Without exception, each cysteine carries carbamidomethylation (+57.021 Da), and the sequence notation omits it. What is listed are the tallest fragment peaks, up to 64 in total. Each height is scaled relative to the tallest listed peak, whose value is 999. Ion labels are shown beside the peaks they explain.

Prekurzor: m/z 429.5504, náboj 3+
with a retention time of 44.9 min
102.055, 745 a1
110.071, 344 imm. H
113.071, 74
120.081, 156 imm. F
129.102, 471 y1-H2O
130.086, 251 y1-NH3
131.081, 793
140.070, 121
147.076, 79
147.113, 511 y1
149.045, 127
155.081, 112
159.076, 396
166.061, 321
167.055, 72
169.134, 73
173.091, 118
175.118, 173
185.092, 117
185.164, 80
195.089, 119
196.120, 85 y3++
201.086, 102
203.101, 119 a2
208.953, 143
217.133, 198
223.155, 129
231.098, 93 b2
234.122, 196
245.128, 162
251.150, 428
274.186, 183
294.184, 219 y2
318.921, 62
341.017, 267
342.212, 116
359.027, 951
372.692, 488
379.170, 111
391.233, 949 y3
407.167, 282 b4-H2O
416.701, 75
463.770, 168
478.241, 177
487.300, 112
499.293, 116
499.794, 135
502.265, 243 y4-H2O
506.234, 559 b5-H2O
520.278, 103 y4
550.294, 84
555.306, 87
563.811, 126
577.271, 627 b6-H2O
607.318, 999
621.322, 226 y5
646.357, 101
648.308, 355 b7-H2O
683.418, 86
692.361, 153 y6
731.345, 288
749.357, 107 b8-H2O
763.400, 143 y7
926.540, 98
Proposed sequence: ETGHVAATEPFK
Assignment confidence: 99%
Other possibilities: n/a
Precursor error: -0.7 ppm; Explained intensity: 43%; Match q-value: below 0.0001

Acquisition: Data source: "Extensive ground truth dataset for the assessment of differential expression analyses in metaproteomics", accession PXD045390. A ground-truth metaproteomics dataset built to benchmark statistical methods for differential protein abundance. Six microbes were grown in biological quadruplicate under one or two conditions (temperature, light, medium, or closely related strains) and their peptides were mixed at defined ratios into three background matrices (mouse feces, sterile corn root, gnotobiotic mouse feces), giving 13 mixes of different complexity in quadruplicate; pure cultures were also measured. Proteolysis was carried out with trypsin. The fragmentation method was HCD, and the measurements were made on Orbitrap Exploris 480.